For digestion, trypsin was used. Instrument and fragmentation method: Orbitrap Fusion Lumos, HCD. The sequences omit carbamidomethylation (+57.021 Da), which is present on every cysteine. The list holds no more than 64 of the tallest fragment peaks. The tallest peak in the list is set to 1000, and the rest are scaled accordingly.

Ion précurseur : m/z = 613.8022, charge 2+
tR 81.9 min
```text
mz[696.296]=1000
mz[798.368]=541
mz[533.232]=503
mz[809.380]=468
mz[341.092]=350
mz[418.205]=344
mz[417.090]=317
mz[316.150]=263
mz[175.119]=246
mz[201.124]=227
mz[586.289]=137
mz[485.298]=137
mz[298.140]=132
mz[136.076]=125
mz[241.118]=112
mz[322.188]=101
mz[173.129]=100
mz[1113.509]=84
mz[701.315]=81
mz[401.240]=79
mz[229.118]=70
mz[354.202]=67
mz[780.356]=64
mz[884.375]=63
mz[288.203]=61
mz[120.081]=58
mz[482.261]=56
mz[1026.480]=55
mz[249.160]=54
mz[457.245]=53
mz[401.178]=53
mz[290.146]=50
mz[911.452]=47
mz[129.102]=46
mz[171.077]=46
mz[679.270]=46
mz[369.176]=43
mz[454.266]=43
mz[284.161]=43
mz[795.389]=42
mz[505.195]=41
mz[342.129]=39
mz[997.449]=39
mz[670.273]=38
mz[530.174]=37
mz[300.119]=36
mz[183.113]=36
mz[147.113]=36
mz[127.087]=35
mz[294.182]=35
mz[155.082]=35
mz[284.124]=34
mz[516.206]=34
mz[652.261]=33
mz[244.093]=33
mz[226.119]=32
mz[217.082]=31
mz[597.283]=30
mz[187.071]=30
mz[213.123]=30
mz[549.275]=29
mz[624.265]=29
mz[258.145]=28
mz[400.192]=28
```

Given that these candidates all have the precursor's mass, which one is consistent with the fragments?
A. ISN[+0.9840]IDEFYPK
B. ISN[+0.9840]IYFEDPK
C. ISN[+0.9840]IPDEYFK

Chosen: C (ISN[+0.9840]IPDEYFK). The b and y ion matches total 7 for A, 7 for B and 11 for C.

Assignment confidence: high, 99%
Interpreted peaks:
120.081  imm F
129.102  y1-H2O
136.076  imm Y
147.113  y1
173.129  a2
183.113  b2-H2O
201.124  b2
294.182  y2
298.140  b3-H2O
316.150  b3
342.129  internal PDE
457.245  y3
505.195  internal PDEY
586.289  y4
652.261  internal PDEYF
701.315  y5
780.356  y6-H2O
798.368  y6
911.452  y7
1026.480  y8
1113.509  y9